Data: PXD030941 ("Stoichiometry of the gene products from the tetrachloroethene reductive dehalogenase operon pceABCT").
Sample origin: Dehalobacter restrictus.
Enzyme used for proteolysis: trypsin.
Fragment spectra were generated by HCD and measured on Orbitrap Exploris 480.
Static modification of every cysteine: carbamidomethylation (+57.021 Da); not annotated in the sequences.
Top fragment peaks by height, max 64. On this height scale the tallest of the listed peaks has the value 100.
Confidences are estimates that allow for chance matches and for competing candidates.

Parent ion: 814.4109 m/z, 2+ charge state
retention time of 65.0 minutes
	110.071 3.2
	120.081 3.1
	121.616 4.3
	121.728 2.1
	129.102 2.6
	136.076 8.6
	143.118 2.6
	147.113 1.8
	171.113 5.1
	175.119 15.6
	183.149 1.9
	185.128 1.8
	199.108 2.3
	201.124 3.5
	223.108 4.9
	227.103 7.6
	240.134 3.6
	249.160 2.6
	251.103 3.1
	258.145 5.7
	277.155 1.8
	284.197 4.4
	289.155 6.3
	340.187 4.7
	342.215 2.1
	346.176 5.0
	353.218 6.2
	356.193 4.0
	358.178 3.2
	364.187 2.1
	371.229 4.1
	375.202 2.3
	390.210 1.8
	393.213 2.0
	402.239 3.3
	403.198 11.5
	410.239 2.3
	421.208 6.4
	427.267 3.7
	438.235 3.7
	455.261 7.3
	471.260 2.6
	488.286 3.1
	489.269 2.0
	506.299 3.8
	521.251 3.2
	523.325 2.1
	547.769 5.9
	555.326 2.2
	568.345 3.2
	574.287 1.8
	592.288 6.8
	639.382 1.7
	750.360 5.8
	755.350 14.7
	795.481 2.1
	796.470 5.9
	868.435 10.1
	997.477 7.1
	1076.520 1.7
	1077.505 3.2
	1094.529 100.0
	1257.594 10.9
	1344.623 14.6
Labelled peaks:
Imm-Y	136.076
a_2	143.118
b_2	171.113
y_1	175.119
int PE-CO	199.108
int IS	201.124
int SY-CO	223.108
int PE	227.103
int GIS-H2O	240.134
int IY-CO	249.160
int SY	251.103
int GIS	258.145
int IY	277.155
b_3	284.197
int PEI	340.187
int ISY-H2O	346.176
b_4-H2O	353.218
int ISY	364.187
b_4	371.229
y_3	390.210
int GISY	421.208
y_4	521.251
y_9²⁺	547.769
int PEIYA	574.287
y_5	592.288
y_6	755.350
y_7	868.435
y_8	997.477
y_9-H2O	1076.520
y_9-NH3	1077.505
y_9	1094.529
y_10	1257.594
y_11	1344.623
Proposed sequence: LGISYPEIYAMQSR
Match confidence: high
Mods: none
Elemental formula: C73H114N18O22S
Explained intensity: 72%
Backbone bonds with an ion: 11 of 13
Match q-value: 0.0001
Neutral mass: 1626.807 Da
Order not shown by the fragments: L1-G2, Q12-S13